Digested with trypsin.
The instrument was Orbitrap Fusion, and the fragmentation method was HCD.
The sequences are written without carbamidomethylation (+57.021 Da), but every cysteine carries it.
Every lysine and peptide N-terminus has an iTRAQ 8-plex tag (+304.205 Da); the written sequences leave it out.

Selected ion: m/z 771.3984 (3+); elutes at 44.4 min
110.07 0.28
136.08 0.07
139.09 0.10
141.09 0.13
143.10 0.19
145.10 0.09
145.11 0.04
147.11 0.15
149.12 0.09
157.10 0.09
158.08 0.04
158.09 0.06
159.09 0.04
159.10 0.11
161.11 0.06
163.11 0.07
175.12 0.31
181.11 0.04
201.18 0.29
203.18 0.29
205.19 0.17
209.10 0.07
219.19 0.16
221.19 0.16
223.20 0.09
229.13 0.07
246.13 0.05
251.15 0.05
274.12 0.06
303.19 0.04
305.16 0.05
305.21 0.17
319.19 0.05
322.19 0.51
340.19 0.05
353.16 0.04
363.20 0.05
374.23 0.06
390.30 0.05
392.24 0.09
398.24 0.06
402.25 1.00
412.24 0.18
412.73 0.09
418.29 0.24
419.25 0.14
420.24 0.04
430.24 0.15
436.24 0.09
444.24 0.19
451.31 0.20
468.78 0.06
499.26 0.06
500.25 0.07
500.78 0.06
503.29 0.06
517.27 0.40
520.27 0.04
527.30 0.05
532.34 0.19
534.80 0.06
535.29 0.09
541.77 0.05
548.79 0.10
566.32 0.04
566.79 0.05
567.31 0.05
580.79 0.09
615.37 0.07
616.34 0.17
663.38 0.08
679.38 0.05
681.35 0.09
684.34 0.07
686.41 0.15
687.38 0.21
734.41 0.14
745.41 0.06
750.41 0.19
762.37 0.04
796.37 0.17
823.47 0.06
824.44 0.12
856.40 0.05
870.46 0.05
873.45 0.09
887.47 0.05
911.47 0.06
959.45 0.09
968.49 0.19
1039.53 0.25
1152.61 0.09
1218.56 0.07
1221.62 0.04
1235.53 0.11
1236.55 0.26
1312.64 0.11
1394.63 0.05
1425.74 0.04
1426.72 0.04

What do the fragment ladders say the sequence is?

The precursor appears at m/z 771.3984 with charge 3+; its neutral mass is 2311.173 Da.

y series read C-terminus first; origin at water plus a proton (19.018):
y1 175.12: +156.10 = R
y? 402.25: +227.13 = possibly A + R, or L/I + N, or Q + V
y? 517.27: +115.02 = a mass that would fit D
y? 616.34: +99.07 = V
y? 687.38: +71.04 = A
y? 824.44: +137.06 = H
y? 911.47: +87.03 = S
y? 968.49: +57.02 = G
y? 1039.53: +71.04 = A
y? 1152.61: +113.08 = L/I
y? 1312.64: +160.03 = C(+57.02)
y? 1425.74: +113.10 = L/I
What is left from the last y ion to MH+: 886.44 = a stretch of undetermined residues

b ladder, read from the N-terminal end, beginning with a proton (1.007):
b1 418.29: +417.28 = L/I with the terminal +304.21
b2 532.34: +114.05 = N
b3 679.38: +147.04 = M(+15.99)
b4 750.41: +71.03 = A
b5 887.47: +137.06 = H

From these steps alone: LNM(ox)AHLCLAGSHAV{115.02}{227.13}R. Each L may be isoleucine.

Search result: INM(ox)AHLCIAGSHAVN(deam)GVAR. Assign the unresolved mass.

The gap of 115.02 is N(deam), calculated 115.027.
The gap of 227.13 is GVA, calculated 227.127.
Its calculated mass is 2311.183 Da, and the precursor gives 2311.173.

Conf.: probable, 95%
Interpreted peaks:
175.12,y1 +R
402.25,y4 +GVA
517.27,y5 +N(deam)
616.34,y6 +V
687.38,y7 +A
824.44,y8 +H
911.47,y9 +S
968.49,y10 +G
1039.53,y11 +A
520.27,y11++
1152.61,y12 +I
1312.64,y13 +C
1425.74,y14 +L
418.29,b1 +I
532.34,b2 +N
679.38,b3 +M(ox)
750.41,b4 +A
887.47,b5 +H
444.24,b5++
500.78,b6++ +L
580.79,b7++ +C
158.09,y1-NH3
229.13,y2-NH3
500.25,y5-NH3
615.37,b3-CH4SO
686.41,b4-CH4SO
823.47,b5-CH4SO
870.46,b5-NH3
390.30,a1
322.19,internal-AHL
353.16,internal-AGSH
110.07,imm. H